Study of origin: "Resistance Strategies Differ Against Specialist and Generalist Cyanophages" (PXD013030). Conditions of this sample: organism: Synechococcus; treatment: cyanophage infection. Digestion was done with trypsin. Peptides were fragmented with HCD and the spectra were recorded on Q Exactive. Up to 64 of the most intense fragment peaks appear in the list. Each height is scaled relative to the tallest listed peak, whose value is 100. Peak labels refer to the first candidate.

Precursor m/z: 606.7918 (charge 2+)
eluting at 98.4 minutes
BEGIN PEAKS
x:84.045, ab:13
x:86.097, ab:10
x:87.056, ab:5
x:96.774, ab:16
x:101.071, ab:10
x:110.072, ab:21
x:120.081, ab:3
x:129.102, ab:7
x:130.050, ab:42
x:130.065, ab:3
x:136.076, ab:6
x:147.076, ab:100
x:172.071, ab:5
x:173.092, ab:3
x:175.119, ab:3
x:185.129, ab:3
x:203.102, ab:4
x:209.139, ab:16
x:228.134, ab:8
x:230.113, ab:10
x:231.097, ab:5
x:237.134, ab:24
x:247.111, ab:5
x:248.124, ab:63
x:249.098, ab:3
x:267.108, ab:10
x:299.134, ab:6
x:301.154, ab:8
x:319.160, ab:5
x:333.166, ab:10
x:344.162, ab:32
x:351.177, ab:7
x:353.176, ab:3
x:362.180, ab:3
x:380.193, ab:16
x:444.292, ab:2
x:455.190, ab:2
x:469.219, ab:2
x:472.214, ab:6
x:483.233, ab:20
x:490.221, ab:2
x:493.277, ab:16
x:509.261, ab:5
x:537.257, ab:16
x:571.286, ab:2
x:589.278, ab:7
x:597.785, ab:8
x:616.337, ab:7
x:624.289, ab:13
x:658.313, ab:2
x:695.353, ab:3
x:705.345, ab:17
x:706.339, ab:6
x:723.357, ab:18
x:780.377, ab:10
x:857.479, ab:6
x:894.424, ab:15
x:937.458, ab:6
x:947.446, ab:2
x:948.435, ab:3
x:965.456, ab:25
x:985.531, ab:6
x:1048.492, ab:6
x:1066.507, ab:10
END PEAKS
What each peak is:
147.08: y1
248.12: y2
130.05: y1-17
965.46: b9
237.13: b2
110.07: H immonium
483.23: b9^2+
723.36: b6
705.35: b6-18
537.26: b4
209.14: a2
894.42: b8
624.29: b5
84.05: Q-17 immonium
101.07: Q immonium
333.17: b3-18
780.38: b7
1066.51: b10
230.11: y2-18
597.79: p-18^2+
351.18: b3
1048.49: b10-18
472.21: y5-18
937.46: a9
509.26: a4
87.06: N immonium
231.10: y2-17
319.16: y3
172.07: int(GN)
948.44: b9-17
353.18: b6-18^2+
173.09: int(AT)
362.18: b6^2+
947.45: b9-18
490.22: y5
571.29: y6-18
658.31: y7-18
First choice: HVNWSVGNATQ, firm
Mods: none; Formula: C52H77N17O17; Monoisotopic mass: 1211.5683 Da; Error: +0.6 ppm; Bonds covered: 9 of 10; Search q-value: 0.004; Cleavage: one end was not made by the enzyme